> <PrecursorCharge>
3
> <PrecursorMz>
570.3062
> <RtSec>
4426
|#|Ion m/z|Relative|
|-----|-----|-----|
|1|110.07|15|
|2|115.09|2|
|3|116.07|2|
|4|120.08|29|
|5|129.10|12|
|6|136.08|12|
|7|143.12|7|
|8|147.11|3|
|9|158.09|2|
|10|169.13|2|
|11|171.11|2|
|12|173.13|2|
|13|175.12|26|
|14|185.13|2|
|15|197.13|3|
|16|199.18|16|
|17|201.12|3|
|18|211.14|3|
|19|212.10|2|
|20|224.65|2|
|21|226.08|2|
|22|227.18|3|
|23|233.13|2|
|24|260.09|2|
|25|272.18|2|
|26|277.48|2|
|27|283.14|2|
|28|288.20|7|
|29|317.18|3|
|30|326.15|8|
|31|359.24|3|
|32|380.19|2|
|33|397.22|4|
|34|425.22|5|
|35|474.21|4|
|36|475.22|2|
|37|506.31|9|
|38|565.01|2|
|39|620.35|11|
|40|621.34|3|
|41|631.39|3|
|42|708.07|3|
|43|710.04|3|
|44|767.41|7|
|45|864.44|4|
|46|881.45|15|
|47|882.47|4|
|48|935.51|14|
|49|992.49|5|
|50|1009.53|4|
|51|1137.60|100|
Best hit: IITSDGIQNFNFALR, probability 99%
Mods: none; Chemical formula: C77H121N21O23; Matched intensity: 37%; Cleavages seen: 9 of 14; Protein: Proteasome subunit beta type-1 (411695, A0A7M7R821); Residues: 220-234; Neutral mass: 1707.897 Da
Assignments:
120.08 → Imm-F
158.09 → y1-NH3+
175.12 → y1+
199.18 → a2+
227.18 → b2+
260.09 → int. SDG
288.20 → y2+
359.24 → y3+
506.31 → y4+
620.35 → y5+
767.41 → y6+
864.44 → y7-NH3+
881.45 → y7+
992.49 → y8-NH3+
1009.53 → y8+

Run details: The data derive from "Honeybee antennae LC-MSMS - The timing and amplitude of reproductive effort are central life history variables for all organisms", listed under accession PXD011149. Organism of origin: Apis mellifera. The proteins were cleaved with trypsin. The instrument in this experiment was Q Exactive.